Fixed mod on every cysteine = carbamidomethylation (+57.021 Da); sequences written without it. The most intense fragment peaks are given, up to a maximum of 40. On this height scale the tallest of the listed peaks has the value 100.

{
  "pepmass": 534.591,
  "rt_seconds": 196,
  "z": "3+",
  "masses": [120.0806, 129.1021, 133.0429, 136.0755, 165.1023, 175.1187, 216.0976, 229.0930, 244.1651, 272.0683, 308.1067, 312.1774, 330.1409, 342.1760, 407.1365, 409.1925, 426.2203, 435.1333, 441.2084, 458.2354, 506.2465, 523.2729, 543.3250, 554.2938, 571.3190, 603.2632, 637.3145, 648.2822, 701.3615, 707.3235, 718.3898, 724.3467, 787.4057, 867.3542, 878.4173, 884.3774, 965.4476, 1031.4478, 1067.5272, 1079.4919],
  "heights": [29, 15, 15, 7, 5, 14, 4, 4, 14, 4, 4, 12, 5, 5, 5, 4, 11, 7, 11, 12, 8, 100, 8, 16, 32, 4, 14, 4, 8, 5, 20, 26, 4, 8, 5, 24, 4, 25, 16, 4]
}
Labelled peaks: 175.1187 y1 +R | 312.1774 y2 +H | 426.2203 y3 +N | 523.2729 y4 +P | 637.3145 y5 +N | 724.3467 y6 +S | 884.3774 y7 +C | 1031.4478 y8 +F | 458.2354 b4 | 571.3190 b5 +I | 718.3898 b6 +F | 878.4173 b7 +C | 965.4476 b8 +S | 1079.4919 b9 +N | 409.1925 y3-NH3 | 506.2465 y4-NH3 | 707.3235 y6-NH3 | 867.3542 y7-NH3 | 441.2084 b4-NH3 | 554.2938 b5-NH3 | 701.3615 b6-NH3 | 543.3250 a5 | 216.0976 internal TN | 229.0930 internal NN | 308.1067 internal FC | 330.1409 internal TNN | 342.1760 internal NNI | 120.0806 Imm-F | 133.0429 Imm-C(cam)
Sequences that fit:
  KTNNIFCSNPNHR 99%
Backbone bonds with an ion: 9 of 12
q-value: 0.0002
Residues the ladder does not order: K1-N4

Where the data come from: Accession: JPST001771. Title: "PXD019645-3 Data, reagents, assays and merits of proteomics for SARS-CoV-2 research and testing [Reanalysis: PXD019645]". The sample: material: cells. Cleaved with trypsin. Instrument: Orbitrap Fusion Lumos.